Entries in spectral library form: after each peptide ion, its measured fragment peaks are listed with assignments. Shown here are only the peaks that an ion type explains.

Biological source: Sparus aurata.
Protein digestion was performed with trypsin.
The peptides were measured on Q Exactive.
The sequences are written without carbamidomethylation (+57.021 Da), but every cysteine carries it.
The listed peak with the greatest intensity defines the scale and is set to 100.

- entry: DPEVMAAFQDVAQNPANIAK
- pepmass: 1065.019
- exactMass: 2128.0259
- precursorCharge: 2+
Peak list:
(147.112 16%) <y1>
(185.091 12%) <a2>
(201.122 11%) <y2-NH3>
(213.086 30%) <b2>
(218.149 14%) <y2>
(227.101 26%) <PE internal>
(244.091 11%) <QD internal>
(283.139 14%) <NPA internal>
(324.117 14%) <b3-H2O>
(326.169 37%) <PEV internal>
(331.232 10%) <y3>
(342.128 100%) <b3>
(413.202 16%) <a4>
(441.196 50%) <b4>
(445.275 11%) <y4>
(572.235 35%) <b5>
(613.363 70%) <y6>
(643.272 45%) <b6>
(714.309 49%) <b7>
(727.406 28%) <y7>
(855.466 15%) <y8>
(861.376 22%) <b8>
(926.501 36%) <y9>
(1025.572 10%) <y10>
(1140.595 27%) <y11>
(1251.629 13%) <y12-NH3>
(1268.657 29%) <y12>
(1415.719 45%) <y13>
(1486.762 43%) <y14>
(1557.795 29%) <y15>
(1688.830 43%) <y16>
Confidence in the match: 0.99

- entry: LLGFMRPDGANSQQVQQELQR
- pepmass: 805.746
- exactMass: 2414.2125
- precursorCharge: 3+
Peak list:
(175.118 39%) <y1>
(199.180 50%) <a2>
(227.174 30%) <b2>
(284.196 100%) <b3>
(286.151 10%) <y2-NH3>
(303.176 18%) <y2>
(673.361 19%) <y5>
(801.419 27%) <y6>
(900.487 25%) <y7>
(1028.545 17%) <y8>
(1086.516 10%) <y19-NH3^2>
(1095.025 27%) <y19^2>
(1243.639 12%) <y10>
Confidence in the match: 0.99

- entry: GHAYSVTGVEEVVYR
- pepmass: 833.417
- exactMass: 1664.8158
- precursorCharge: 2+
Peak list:
(136.075 30%) <immonium Y>
(167.092 18%) <a2>
(173.128 6%) <VT-CO internal>
(175.118 22%) <y1>
(195.087 100%) <b2>
(201.122 5%) <VT internal>
(238.128 5%) <a3>
(248.113 10%) <b3-H2O>
(251.101 18%) <YS internal>
(266.123 71%) <b3>
(401.191 8%) <a4>
(429.186 11%) <b4>
(498.208 8%) <b5-H2O>
(516.218 10%) <b5>
(536.317 8%) <y4>
(587.288 5%) <a6>
(597.276 10%) <b6-H2O>
(615.288 9%) <b6>
(665.359 11%) <y5>
(716.329 6%) <b7>
(794.401 9%) <y6>
(950.488 25%) <y8>
(1051.535 43%) <y9>
(1150.604 17%) <y10>
(1237.636 43%) <y11>
(1400.698 45%) <y12>
(1471.733 35%) <y13>
Confidence in the match: 0.99

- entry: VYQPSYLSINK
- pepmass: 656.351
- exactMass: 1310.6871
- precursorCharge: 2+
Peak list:
(101.071 74%) <immonium Q>
(129.102 78%) <y1-H2O>
(130.086 22%) <y1-NH3>
(136.075 100%) <immonium Y>
(147.112 36%) <y1>
(235.143 54%) <a2>
(261.155 14%) <y2>
(263.138 22%) <b2>
(348.154 11%) <PSY internal>
(461.271 21%) <y4>
(516.276 17%) <y9-H2O^2>
(574.355 12%) <y5>
(921.500 49%) <y8>
(1032.527 12%) <y9-NH3>
Confidence in the match: 0.99

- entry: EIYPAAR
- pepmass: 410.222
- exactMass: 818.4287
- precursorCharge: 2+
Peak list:
(70.066 55%) <immonium P>
(84.045 17%) <immonium E-H2O>
(86.097 65%) <immonium L/I>
(102.055 16%) <a1>
(112.087 5%) <immonium R-NH3>
(136.075 100%) <immonium Y>
(141.101 4%) <PA-CO internal>
(158.092 6%) <y1-NH3>
(169.096 5%) <PA internal>
(175.118 23%) <y1>
(207.626 37%) <y4^2>
(215.138 43%) <a2>
(225.122 4%) <b2-H2O>
(229.129 2%) <y2-NH3>
(240.133 3%) <PAA internal>
(243.133 8%) <b2>
(246.155 5%) <y2>
(261.122 2%) <YP internal>
(289.157 6%) <y5^2>
(317.192 12%) <y3>
(397.218 4%) <y4-NH3>
(414.244 64%) <y4>
(577.306 23%) <y5>
Confidence in the match: 0.98